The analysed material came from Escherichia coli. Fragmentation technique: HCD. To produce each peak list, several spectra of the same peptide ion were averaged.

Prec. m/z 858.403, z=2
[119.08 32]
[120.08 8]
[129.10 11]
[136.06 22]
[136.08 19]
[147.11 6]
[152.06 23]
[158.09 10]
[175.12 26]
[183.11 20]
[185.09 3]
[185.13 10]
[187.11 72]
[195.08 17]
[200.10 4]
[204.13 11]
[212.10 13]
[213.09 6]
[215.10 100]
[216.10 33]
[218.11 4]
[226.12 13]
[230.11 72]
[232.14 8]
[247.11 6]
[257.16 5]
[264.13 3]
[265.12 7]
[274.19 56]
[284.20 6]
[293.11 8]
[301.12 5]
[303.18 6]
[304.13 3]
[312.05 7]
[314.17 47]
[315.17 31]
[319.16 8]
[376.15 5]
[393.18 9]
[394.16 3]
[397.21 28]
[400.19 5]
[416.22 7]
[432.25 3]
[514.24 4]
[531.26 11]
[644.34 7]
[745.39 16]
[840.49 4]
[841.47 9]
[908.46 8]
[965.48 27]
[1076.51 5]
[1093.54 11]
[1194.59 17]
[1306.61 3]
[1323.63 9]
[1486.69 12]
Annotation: 136.08: Imm-Y, 158.09: y1-NH3, 175.12: y1, 212.10: b2-H2O, 213.09: b2-NH3, 230.11: b2, 232.14: y2, 303.18: y3, 376.15: b3-NH3, 393.18: b3, 394.16: YET internal, 514.24: y5-NH3, 531.26: y5, 644.34: y6, 745.39: y7, 908.46: y8, 965.48: y9, 1076.51: y10-NH3, 1093.54: y10, 1194.59: y11, 1306.61: y12-NH3, 1323.63: y12, 1486.69: y13
Assignment: TQYETQGYTINNAGR [99%]
Monoisotopic mass: 1714.7911 Da; Protein match: Hydrogenase-1 large chain (hyaB, P0ACD8); Protein positions: 3-17; Order not shown by the fragments: T1-Q2